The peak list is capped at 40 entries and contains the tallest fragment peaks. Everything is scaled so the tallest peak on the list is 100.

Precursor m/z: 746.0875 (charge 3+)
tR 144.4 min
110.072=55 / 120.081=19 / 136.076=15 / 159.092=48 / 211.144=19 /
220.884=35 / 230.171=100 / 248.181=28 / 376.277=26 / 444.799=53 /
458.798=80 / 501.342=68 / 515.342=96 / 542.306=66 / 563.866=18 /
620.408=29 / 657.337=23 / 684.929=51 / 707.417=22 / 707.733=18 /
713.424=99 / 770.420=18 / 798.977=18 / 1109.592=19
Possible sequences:
* [TMT6plex]-IK[TMT6plex]ESLPIELDQLS[Phospho]GR, 0.99
Formula: C90[13C]8H169N22[15N]2O32P
Calculated mass: 2235.2281 Da
Mass error: +5.6 ppm
Cleavages seen: 5 of 14
Protein match: Oxidation resistance protein 1 (Oxr1, Q4KMM3)
Position in protein: 282-296
Organism: Mus musculus
Measured neutral mass: 2235.241 Da
Explained peaks:
ion	m/z
intact tag	230.171
p-H3PO4+++	713.424
b5++	515.342
b4++	458.798
y5-H3PO4	542.306
b8++	684.929
b7++	620.408
y6-H3PO4	657.337
y10-H3PO4	1109.592
internal LP	211.144
y7-H3PO4	770.420
b6++	563.866

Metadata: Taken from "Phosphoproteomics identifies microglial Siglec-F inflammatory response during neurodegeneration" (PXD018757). Organism of origin: Mus musculus. Recorded for this sample: method: TMT labelled, phosphopeptide enrichment, LC-MS/MS. Proteins were digested with trypsin. Fragmentation was carried out by HCD.